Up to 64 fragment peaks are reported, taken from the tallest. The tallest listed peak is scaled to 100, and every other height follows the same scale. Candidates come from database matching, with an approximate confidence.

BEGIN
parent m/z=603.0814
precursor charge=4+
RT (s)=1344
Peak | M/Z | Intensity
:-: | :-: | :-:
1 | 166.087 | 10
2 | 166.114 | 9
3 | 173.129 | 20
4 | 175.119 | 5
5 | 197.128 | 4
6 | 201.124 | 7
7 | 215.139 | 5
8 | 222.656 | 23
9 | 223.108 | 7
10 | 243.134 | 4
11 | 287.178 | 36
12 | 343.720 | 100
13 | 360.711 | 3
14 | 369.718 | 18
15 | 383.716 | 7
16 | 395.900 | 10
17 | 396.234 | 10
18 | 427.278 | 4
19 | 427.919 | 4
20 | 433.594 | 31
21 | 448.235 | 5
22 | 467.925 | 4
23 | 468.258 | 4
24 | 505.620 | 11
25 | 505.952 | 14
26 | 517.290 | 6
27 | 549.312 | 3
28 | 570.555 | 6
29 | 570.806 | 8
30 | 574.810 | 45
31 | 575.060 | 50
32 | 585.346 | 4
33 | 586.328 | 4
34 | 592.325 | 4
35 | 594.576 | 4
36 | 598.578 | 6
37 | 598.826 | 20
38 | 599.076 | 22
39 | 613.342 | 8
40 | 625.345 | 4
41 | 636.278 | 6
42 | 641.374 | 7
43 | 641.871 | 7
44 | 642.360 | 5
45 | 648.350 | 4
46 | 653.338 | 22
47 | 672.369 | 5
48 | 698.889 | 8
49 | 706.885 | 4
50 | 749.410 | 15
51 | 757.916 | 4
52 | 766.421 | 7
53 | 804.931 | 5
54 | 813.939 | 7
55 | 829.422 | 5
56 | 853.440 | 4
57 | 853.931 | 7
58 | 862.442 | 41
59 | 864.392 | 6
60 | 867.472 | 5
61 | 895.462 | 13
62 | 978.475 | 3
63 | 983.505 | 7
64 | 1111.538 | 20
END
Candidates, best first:
#1 (pyro)-QKRAGELETDAARAKDLERRL: very high
Chemical formula: C100H173N35O34
Theoretical neutral mass: 2408.2884 Da
Precursor error: +3.3 ppm
Backbone bonds with an ion: 10 of 20
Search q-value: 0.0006
Measured neutral mass: 2408.296 Da
Order not fixed by the main ion series: Q1-R3, G5-E6, T9-D10, A11-K15, R19-L21
Fragment matches:
mz,ion
215.139,EL-CO internal
222.656,y3 2+
223.108,b2-NH3
243.134,EL internal
287.178,y4 2+
343.720,y5 2+
383.716,b7 2+
396.234,b3
427.278,y3-NH3
433.594,y11 3+
448.235,b8 2+
505.620,y13 3+
505.952,y13 3+ isotope
586.328,y15 3+
598.578,parent-H2O 4+
598.826,parent-NH3 4+
599.076,parent-NH3 4+ isotope
625.345,a6
641.374,y11-NH3 2+
641.871,y11-NH3 2+ isotope
648.350,y17 3+
653.338,b6
698.889,y12-NH3 2+
749.410,y13-NH3 2+
766.421,b7
804.931,b15 2+
813.939,y14-NH3 2+
853.440,b16-H2O 2+
853.931,b16-NH3 2+
862.442,b16 2+
867.472,a8
895.462,b8
983.505,b18 2+
1111.538,b10

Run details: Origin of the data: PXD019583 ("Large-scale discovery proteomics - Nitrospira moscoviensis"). Organism: Nitrospira moscoviensis. Conditions of this sample: strain: M-1; genome: NZ_CP011801.1; material: cells; medium: NOB mineral salts medium with nitrite; setting: membrane bioreactor, steady state; extract: membrane protein fraction (DDM solubilised). The protease used was chymotrypsin. The instrument was Q Exactive.